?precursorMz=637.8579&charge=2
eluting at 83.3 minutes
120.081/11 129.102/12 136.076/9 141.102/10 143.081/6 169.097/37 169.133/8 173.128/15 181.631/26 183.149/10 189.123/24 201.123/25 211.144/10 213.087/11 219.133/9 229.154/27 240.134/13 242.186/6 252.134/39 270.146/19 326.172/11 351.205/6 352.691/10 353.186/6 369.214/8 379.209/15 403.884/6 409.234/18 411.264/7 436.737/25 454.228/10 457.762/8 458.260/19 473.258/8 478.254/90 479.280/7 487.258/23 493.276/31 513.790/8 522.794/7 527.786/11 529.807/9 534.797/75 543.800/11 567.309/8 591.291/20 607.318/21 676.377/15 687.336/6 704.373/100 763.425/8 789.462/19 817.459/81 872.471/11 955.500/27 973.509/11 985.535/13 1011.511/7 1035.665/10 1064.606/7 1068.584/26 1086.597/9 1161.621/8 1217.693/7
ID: IPDIQHLPATVA
Confidence: 99%
Mods: none
Chemical formula: C58H95N15O17
Calculated mass: 1273.7030 Da
Precursor mass error: -1.4 ppm
Bond coverage: 9 of 11
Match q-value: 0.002
Measured neutral mass: 1273.701 Da
Annotation: 141.102 [int. PA-CO], 169.097 [int. PA], 173.128 [int. TV-CO], 183.149 [a2], 189.123 [y2], 201.123 [int. TV], 211.144 [b2], 213.087 [int. PD], 252.134 [int. PAT-H2O], 270.146 [int. PAT], 326.172 [b3], 352.691 [b6^2], 369.214 [int. PATV], 379.209 [int. IQH], 409.234 [b7^2], 454.228 [int. PDIQ], 457.762 [b8^2], 458.260 [y5], 493.276 [b9^2], 534.797 [b10-H2O^2], 543.800 [b10^2], 567.309 [b5], 591.291 [int. PDIQH], 676.377 [a6], 687.336 [b6-NH3], 704.373 [b6], 789.462 [a7], 817.459 [b7], 985.535 [b9], 1068.584 [b10-H2O], 1086.597 [b10], 1161.621 [y11]

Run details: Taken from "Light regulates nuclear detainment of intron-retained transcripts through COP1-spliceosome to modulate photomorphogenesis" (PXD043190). Species: Arabidopsis thaliana. Sample conditions: genotype: DCS1 overexpression (YFP tag); treatment: immunoprecipitation bait DCS1 (YFP tag). The protein sample was treated with trypsin for digestion. MS/MS on Orbitrap Fusion, fragmentation by HCD.